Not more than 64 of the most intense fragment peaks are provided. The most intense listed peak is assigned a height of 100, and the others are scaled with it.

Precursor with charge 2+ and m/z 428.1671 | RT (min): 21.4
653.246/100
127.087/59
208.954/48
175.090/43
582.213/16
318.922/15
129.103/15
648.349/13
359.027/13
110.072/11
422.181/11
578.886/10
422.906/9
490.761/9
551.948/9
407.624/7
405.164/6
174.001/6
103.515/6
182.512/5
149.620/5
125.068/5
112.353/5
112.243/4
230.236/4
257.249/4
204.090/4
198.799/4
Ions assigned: 422.181: y3 +C[Carbamidomethyl]SR, 582.213: y4 +C[Carbamidomethyl], 653.246: y5 +A, 175.090: a2
ID: AMAC[Carbamidomethyl]C[Carbamidomethyl]SR, 90%
Calculated monoisotopic mass: 854.3197 Da
Intensity explained: 38%
Protein match: PFTAIRE-interacting factor 1B (Pif1B, Q8WTI7)
Organism: Drosophila melanogaster
Observed mass: 854.320 Da
Residues whose order the peaks leave open: A1-M2, C5-R7

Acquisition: The origin of the sample is Drosophila melanogaster. Sample details: strain: w1118; material: sperm from seminal vesicles; time: 7 days old; medium: cornmeal medium. Proteins were cut into peptides with trypsin. Instrument | Q Exactive.